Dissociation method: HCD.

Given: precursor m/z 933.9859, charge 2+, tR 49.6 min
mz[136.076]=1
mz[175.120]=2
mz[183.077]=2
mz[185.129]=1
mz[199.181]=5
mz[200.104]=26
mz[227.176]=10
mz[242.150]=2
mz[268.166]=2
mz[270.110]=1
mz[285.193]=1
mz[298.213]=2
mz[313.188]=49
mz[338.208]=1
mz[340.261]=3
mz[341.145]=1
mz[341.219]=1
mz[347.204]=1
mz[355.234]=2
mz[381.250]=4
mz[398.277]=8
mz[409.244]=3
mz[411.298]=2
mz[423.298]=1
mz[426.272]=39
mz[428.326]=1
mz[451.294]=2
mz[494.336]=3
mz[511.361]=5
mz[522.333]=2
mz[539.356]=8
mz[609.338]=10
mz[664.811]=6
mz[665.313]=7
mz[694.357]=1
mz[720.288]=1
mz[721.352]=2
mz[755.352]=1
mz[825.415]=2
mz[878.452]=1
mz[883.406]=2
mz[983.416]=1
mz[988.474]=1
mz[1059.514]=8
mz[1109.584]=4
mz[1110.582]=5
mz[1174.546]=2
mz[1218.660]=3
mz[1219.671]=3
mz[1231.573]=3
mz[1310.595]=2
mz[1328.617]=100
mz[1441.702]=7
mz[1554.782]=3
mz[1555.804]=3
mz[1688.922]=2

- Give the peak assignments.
  175.120 y1, 347.204 y3, 609.338 y5, 825.415 y7, 988.474 y8, 1059.514 y9, 1174.546 y10, 1231.573 y11, 1328.617 y12, 664.811 y12^2, 1441.702 y13, 721.352 y13^2, 1554.782 y14, 200.104 b2, 313.188 b3, 426.272 b4, 539.356 b5, 1310.595 y12-H2O, 183.077 b2-NH3, 409.244 b4-NH3, 522.333 b5-NH3, 285.193 a3, 398.277 a4, 511.361 a5, 199.181 int. IL-CO, 227.176 int. IL, 242.150 int. QI, 268.166 int. IPG, 270.110 int. PGD, 340.261 int. ILI, 341.145 int. PGDA, 355.234 int. QIL, 381.250 int. LIPG, 136.076 imm. Y, 665.313 y12^2 13C

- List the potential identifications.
  AQILIPGDAYTDYVATR [99%]

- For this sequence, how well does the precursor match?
  Expected m/z 933.9834; deviation +2.6 ppm.

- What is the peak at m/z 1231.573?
  The ion y11 accounts for m/z 1231.573: the last 11 residues (GDAYTDYVATR), charge 1+.